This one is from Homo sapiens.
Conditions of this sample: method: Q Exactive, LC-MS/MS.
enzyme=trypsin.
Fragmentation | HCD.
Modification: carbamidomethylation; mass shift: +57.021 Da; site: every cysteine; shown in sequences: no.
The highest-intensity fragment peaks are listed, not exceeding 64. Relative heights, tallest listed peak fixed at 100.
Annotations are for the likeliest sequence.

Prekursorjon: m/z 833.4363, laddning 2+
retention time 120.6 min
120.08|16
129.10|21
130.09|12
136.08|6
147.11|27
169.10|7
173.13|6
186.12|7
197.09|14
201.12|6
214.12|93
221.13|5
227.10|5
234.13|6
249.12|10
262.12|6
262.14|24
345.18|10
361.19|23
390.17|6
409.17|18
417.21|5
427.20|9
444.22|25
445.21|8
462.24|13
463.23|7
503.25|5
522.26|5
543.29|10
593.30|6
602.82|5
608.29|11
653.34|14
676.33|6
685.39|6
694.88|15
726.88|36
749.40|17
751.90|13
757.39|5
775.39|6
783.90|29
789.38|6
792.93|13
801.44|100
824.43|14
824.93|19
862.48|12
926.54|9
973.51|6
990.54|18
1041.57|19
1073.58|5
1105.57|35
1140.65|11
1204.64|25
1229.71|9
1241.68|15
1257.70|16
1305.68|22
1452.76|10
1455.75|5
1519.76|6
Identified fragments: y1+ +K at 147.11, y2+ +D at 262.14, y3+ +M[Oxidation] at 409.17, y4+ +I at 522.26, y5+ +A at 593.30, y6+ +R at 749.40, y7+ +I at 862.48, y8+ +Q at 990.54, y9+ +D at 1105.57, y10+ +V at 1204.64, y10++ at 602.82, y11+ +T at 1305.68, y11++ at 653.34, y12+ +F at 1452.76, y12++ at 726.88, y13++ +N at 783.90, b2+ +VN at 214.12, b3+ +F at 361.19, b4+ +T at 462.24, b6+ +VD at 676.33, b9+ +QIR at 1073.58, b11+ +AI at 1257.70, b13+ +M[Oxidation]D at 1519.76, y1-H2O+ at 129.10, y1-NH3+ at 130.09, y8-CH4SO+ at 926.54, y8-NH3+ at 973.51, y9-CH4SO+ at 1041.57, y10-CH4SO+ at 1140.65, y11-CH4SO+ at 1241.68, y12-CH4SO++ at 694.88, y13-CH4SO++ at 751.90, y13-NH3++ at 775.39, b2-NH3+ at 197.09, b4-H2O+ at 444.22, b4-NH3+ at 445.21, b5-H2O+ at 543.29, b13-CH4SO+ at 1455.75, a2+ at 186.12, a11+ at 1229.71, p-CH4SO++ at 801.44, p-H2O++ at 824.43, p-NH3++ at 824.93, internal TV-CO at 173.13, internal TV at 201.12, internal FT-CO at 221.13, internal NF-CO at 234.13, internal FT at 249.12, internal NF at 262.12, imm(F) at 120.08
Best hit: VNFTVDQIRAIM[Oxidation]DK 99%
Modifications: oxidation on M12 | Theoretical neutral mass: 1664.8556 Da | Error: +1.5 ppm | Matched intensity: 89% | Residues whose order the peaks leave open: none